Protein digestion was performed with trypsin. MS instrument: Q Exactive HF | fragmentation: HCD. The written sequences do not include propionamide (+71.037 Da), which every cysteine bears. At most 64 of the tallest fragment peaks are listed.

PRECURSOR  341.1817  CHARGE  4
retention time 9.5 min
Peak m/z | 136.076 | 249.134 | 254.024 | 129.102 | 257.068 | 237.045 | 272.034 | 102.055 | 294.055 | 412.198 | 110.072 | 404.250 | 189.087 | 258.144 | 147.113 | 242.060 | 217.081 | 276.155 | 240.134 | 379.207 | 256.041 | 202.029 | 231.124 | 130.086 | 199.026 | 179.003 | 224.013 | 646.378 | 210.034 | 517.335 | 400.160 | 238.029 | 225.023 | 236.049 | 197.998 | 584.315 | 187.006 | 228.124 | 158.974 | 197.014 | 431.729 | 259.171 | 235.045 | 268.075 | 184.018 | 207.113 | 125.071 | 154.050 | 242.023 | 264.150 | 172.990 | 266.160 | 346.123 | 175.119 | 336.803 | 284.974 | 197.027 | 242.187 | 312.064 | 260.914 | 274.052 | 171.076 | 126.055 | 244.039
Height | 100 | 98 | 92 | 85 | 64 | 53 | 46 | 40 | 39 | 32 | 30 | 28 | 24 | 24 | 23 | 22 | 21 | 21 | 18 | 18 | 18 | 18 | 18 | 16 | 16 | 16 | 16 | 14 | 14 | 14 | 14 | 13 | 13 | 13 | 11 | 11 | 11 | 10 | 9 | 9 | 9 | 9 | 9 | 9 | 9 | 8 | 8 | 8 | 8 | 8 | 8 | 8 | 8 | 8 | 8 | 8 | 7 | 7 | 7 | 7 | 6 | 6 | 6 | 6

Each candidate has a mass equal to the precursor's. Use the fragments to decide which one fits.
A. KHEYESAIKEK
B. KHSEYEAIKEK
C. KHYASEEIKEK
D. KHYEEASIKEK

C = KHYASEEIKEK.

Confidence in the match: confident, 99%
Labelled peaks:
- imm(E), 102.055
- imm(H), 110.072
- b2-NH3++, 125.071
- y1-H2O, 129.102
- y1-NH3, 130.086
- imm(Y), 136.076
- y1, 147.113
- b2-NH3, 249.134
- y2-H2O, 258.144
- y4++, 259.171
- b2, 266.160
- y2, 276.155
- int SEE, 346.123
- y6-H2O++, 379.207
- y3, 404.250
- b3-NH3, 412.198
- y7++, 431.729
- y4, 517.335
- y5, 646.378